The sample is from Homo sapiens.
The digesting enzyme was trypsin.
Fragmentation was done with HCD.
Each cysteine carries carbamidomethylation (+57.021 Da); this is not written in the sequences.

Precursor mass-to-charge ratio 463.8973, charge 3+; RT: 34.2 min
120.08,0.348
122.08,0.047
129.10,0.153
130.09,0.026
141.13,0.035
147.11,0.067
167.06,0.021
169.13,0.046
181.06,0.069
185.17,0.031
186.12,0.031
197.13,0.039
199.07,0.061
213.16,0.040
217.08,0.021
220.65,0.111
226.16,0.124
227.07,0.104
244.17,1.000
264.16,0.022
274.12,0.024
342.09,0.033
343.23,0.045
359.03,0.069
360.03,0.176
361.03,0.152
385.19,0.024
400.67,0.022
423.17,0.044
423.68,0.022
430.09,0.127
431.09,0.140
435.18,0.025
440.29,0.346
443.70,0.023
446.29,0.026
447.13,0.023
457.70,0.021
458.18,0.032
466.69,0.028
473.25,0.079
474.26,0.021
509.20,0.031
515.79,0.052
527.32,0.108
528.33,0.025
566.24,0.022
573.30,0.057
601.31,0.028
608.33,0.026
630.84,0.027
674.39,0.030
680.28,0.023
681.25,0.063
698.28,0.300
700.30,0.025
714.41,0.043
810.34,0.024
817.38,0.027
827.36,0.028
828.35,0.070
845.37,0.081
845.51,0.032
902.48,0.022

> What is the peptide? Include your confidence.
EDDGKGNFSPVPK (secure, 99%)

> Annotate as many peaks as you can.
F immonium at 120.08; y1-H2O at 129.10; y1-NH3 at 130.09; y1 at 147.11; int PV-CO at 169.13; int GK at 186.12; int PV at 197.13; a2 at 217.08; y4++ at 220.65; y2-H2O at 226.16; b2-H2O at 227.07; y2 at 244.17; y5++ at 264.16; b3-H2O at 342.09; y3 at 343.23; b8-H2O++ at 423.17; y4 at 440.29; b9-H2O++ at 466.69; y10++ at 515.79; y5 at 527.32; y11++ at 573.30; y6 at 674.39; b7-H2O at 698.28

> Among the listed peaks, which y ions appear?
y1, y2, y3, y4, y5, y6, y10 and y11.

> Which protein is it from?
Rab GTPase-activating protein 1-like (RABGAP1L, Q5R372), residues 284 to 296.

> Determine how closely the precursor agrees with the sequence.
We calculate m/z 463.8930, so the error is +9.2 ppm.